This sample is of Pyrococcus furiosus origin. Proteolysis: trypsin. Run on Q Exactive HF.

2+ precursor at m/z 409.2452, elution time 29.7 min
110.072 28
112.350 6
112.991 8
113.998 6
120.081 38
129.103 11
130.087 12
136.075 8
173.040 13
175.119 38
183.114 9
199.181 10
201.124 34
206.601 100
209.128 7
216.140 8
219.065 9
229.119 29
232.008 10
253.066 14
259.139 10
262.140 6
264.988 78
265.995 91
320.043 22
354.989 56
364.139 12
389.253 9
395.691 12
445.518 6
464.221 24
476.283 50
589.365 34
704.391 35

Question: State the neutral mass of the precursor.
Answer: 816.476 Da, the result of (m/z minus 1.00728) times 2.

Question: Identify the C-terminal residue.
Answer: R (arginine).

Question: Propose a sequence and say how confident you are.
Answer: LDLSITR
Certainty: 99%
Next best: none found

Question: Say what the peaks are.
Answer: y1 175.119, a2 201.124, b2 229.119, y2-NH3 259.139, y3 389.253, y4 476.283, y5 589.365, y6 704.391

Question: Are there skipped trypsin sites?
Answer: It has none.

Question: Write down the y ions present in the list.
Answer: y1, y3, y4, y5 and y6.